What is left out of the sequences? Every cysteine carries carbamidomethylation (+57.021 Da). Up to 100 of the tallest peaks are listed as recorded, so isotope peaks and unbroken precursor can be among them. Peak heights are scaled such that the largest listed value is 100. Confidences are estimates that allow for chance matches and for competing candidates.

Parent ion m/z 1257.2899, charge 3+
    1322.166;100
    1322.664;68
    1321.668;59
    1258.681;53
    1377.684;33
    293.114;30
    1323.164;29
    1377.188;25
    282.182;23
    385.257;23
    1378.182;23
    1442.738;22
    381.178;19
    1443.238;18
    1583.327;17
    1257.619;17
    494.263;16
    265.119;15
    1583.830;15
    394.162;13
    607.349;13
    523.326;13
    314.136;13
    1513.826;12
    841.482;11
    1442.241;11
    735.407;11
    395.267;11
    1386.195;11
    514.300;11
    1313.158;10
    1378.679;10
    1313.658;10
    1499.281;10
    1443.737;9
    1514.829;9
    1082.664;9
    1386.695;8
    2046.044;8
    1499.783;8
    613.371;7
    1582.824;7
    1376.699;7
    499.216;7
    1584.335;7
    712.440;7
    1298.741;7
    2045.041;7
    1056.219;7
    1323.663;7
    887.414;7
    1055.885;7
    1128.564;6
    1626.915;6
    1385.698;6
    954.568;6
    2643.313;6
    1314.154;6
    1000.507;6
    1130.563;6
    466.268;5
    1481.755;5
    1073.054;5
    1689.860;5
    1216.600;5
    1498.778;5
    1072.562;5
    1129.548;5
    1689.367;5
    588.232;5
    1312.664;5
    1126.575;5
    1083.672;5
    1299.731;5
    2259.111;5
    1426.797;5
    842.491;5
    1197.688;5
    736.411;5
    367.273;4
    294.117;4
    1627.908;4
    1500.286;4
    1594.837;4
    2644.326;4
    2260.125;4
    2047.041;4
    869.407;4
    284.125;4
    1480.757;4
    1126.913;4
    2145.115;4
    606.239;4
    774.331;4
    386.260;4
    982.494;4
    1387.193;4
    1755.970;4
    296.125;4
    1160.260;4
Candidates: {"YETPDPALLQPNTADVCEELSQTDKIEVVEPLR": "very strong, 99%"}
Mods: only the fixed ones | Intensity explained: 83% | Bond coverage: 23 of 32
Annotated peaks:
385.257	y3
514.300	y4
613.371	y5
712.440	y6
841.482	y7
954.568	y8
1082.664	y9
1197.688	y10
1298.741	y11
1426.797	y12
1513.826	y13
1626.915	y14
1755.970	y15
2045.041	y17
1072.562	y18++
2259.111	y19
1321.668	y23++
1385.698	y24++
1442.241	y25++
1498.778	y26++
1582.824	y28++
293.114	b2
394.162	b3
606.239	b5
774.331	b7
887.414	b8
1000.507	b9
1128.564	b10
1312.664	y23-H2O++
1313.158	y23-NH3++
1376.699	y24-H2O++
1377.188	y24-NH3++
588.232	b5-H2O
869.407	b8-H2O
982.494	b9-H2O
265.119	a2
282.182	int(PAL)
284.125	int(DPA)
296.125	int(TPD-H2O)
314.136	int(TPD)
381.178	int(PDPA)
395.267	int(PALL)
494.263	int(PDPAL)
499.216	int(PNTAD)
523.326	int(PALLQ)
607.349	int(PDPALL)
294.117	b2 13C
386.260	y3 13C
842.491	y7 13C
1083.672	y9 13C
1313.658	y23-NH3++ 13C
1314.154	y23-NH3++ 13C2
1322.166	y23++ 13C
1322.664	y23++ 13C2
1323.164	y23++ 13C3
1377.684	y24-NH3++ 13C
1378.182	y24-NH3++ 13C2
1378.679	y24-NH3++ 13C3
1386.195	y24++ 13C
1386.695	y24++ 13C2
1387.193	y24++ 13C3
1442.738	y25++ 13C
1443.238	y25++ 13C2
1443.737	y25++ 13C3
1499.281	y26++ 13C
1499.783	y26++ 13C2
1500.286	y26++ 13C3
1514.829	y13 13C
1583.327	y28++ 13C
1583.830	y28++ 13C2
1584.335	y28++ 13C3
1627.908	y14 13C
2046.044	y17 13C
2047.041	y17 13C2
2260.125	y19 13C

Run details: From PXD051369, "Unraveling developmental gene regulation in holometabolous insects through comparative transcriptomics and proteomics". Origin (species): Bombyx mori. Digest: trypsin. Fragment spectra were generated by HCD and measured on Orbitrap Exploris 480.